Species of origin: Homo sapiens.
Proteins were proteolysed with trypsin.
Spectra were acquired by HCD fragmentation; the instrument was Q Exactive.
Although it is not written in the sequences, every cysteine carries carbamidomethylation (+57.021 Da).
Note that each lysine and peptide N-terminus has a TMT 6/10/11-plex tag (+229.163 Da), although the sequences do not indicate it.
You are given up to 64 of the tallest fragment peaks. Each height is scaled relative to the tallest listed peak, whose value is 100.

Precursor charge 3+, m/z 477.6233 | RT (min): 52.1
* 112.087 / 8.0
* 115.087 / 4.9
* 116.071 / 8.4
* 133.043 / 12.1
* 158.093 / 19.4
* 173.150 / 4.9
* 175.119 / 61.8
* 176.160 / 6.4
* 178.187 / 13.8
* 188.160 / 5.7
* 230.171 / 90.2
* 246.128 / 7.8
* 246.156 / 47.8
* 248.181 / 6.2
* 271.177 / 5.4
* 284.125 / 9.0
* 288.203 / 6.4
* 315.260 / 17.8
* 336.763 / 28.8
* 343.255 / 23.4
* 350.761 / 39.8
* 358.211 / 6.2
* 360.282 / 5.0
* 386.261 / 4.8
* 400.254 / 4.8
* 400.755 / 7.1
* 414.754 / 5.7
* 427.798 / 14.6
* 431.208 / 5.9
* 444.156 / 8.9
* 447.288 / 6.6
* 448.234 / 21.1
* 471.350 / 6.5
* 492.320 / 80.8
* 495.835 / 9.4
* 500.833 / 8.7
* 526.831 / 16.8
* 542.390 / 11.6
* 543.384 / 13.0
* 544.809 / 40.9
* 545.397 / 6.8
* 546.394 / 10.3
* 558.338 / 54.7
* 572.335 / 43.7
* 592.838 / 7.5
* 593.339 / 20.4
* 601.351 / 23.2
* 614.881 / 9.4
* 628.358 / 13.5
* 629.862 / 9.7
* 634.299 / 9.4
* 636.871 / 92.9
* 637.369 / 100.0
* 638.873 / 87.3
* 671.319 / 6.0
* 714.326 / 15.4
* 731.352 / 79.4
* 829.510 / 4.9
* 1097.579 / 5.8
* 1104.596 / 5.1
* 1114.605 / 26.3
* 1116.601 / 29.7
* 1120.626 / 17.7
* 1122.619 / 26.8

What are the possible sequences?
LKPGECLR
Reliability: almost certain, 99%

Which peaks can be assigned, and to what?
tag ion at 230.171; b5(2+) at 492.320; y6 at 731.352; y1 at 175.119; b6(2+) at 572.335; y7(2+) at 544.809; b2(2+) at 350.761; b1 at 343.255; y3 at 448.234; y1-NH3 at 158.093; a1 at 315.260; y6-NH3 at 714.326; b4(2+) at 427.798; imm(C(cam)) at 133.043; y5 at 634.299; int PGE at 284.125; int PGEC at 444.156; imm(R-NH3) at 112.087; y2 at 288.203; y3-NH3 at 431.208; y2-NH3 at 271.177

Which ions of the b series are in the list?
b1, b2, b4, b5 and b6.